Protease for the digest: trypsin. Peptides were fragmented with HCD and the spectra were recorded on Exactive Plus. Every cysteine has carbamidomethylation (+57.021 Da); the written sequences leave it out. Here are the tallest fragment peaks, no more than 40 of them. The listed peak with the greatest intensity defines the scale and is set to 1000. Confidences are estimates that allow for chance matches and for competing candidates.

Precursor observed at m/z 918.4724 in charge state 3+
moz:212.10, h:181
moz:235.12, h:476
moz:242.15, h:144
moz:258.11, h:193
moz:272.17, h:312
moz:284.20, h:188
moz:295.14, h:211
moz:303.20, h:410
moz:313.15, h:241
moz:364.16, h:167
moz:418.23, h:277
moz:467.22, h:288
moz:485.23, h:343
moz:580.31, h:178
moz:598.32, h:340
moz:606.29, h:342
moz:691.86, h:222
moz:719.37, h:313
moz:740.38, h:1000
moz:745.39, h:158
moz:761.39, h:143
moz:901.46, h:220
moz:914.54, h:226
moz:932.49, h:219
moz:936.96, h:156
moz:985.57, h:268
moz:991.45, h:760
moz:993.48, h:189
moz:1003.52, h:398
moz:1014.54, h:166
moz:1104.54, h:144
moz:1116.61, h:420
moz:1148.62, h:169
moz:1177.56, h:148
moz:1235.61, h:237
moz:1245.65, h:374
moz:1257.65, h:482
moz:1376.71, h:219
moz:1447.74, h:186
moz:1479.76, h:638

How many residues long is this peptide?
Residues: 27.

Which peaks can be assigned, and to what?
303.20 y3, 418.23 y4, 606.29 y6, 719.37 y7, 932.49 y9, 1003.52 y10, 1116.61 y11, 1245.65 y12, 691.86 y13++, 1479.76 y14, 740.38 y14++, 936.96 y17++, 1235.61 y24++, 284.20 b3, 295.14 y6-NH3++, 212.10 internal-PGG, 235.12 internal-PH, 313.15 internal-PGGT, 364.16 internal-PHE, 485.23 internal-PGGTTA

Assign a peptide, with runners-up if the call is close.
AVLPGGTTAIFMDPHEIANVLGMDGVK, 0.99

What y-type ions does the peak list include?
y3, y4, y6, y7, y9, y10, y11, y12, y13, y14, y17 and y24.

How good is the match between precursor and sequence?
The mass error is +0.9 ppm, as the calculated m/z is 918.4715.